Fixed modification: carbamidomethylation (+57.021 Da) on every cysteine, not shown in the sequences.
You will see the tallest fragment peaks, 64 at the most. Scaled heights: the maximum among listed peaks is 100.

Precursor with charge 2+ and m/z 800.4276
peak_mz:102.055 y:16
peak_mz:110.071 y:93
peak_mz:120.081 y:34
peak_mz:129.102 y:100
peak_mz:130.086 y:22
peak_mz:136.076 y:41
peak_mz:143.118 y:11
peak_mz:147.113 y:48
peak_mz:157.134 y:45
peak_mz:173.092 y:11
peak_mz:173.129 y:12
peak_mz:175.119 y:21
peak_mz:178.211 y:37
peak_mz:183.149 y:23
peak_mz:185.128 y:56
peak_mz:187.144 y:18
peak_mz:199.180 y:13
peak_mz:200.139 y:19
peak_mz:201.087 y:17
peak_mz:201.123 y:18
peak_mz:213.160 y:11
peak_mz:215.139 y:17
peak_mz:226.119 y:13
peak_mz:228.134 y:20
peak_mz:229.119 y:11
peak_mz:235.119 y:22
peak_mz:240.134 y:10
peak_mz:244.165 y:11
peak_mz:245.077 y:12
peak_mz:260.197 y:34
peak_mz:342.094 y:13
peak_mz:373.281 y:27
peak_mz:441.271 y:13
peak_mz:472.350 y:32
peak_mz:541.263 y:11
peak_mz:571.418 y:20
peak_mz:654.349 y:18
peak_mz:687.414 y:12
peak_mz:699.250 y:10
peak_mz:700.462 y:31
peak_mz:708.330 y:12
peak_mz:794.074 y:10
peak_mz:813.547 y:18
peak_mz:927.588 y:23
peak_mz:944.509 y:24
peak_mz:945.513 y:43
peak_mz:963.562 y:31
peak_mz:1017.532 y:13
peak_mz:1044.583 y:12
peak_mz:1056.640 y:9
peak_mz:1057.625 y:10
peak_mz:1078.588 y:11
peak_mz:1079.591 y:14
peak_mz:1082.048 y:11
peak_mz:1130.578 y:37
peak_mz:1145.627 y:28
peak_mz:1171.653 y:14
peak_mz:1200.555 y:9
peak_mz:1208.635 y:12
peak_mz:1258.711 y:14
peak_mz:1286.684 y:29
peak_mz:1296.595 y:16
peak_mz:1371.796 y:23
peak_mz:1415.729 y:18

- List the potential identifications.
  LAEN(+0.98)DENLEVVIIK - confident, 99%

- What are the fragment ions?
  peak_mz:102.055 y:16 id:imm(E)
peak_mz:110.071 y:93 id:?
peak_mz:120.081 y:34 id:?
peak_mz:129.102 y:100 id:y1-H2O
peak_mz:130.086 y:22 id:y1-NH3
peak_mz:136.076 y:41 id:?
peak_mz:143.118 y:11 id:?
peak_mz:147.113 y:48 id:y1
peak_mz:157.134 y:45 id:a2
peak_mz:173.092 y:11 id:?
peak_mz:173.129 y:12 id:?
peak_mz:175.119 y:21 id:?
peak_mz:178.211 y:37 id:?
peak_mz:183.149 y:23 id:?
peak_mz:185.128 y:56 id:b2
peak_mz:187.144 y:18 id:?
peak_mz:199.180 y:13 id:?
peak_mz:200.139 y:19 id:?
peak_mz:201.087 y:17 id:?
peak_mz:201.123 y:18 id:?
peak_mz:213.160 y:11 id:?
peak_mz:215.139 y:17 id:?
peak_mz:226.119 y:13 id:?
peak_mz:228.134 y:20 id:?
peak_mz:229.119 y:11 id:?
peak_mz:235.119 y:22 id:?
peak_mz:240.134 y:10 id:?
peak_mz:244.165 y:11 id:?
peak_mz:245.077 y:12 id:?
peak_mz:260.197 y:34 id:y2
peak_mz:342.094 y:13 id:?
peak_mz:373.281 y:27 id:y3
peak_mz:441.271 y:13 id:int. LEVV
peak_mz:472.350 y:32 id:y4
peak_mz:541.263 y:11 id:?
peak_mz:571.418 y:20 id:y5
peak_mz:654.349 y:18 id:?
peak_mz:687.414 y:12 id:?
peak_mz:699.250 y:10 id:?
peak_mz:700.462 y:31 id:y6
peak_mz:708.330 y:12 id:?
peak_mz:794.074 y:10 id:?
peak_mz:813.547 y:18 id:y7
peak_mz:927.588 y:23 id:y8
peak_mz:944.509 y:24 id:?
peak_mz:945.513 y:43 id:?
peak_mz:963.562 y:31 id:?
peak_mz:1017.532 y:13 id:?
peak_mz:1044.583 y:12 id:?
peak_mz:1056.640 y:9 id:y9
peak_mz:1057.625 y:10 id:?
peak_mz:1078.588 y:11 id:?
peak_mz:1079.591 y:14 id:?
peak_mz:1082.048 y:11 id:?
peak_mz:1130.578 y:37 id:?
peak_mz:1145.627 y:28 id:?
peak_mz:1171.653 y:14 id:y10
peak_mz:1200.555 y:9 id:?
peak_mz:1208.635 y:12 id:?
peak_mz:1258.711 y:14 id:?
peak_mz:1286.684 y:29 id:y11
peak_mz:1296.595 y:16 id:?
peak_mz:1371.796 y:23 id:?
peak_mz:1415.729 y:18 id:y12

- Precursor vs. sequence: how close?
  With a calculated m/z of 800.4274, the error comes to +0.2 ppm.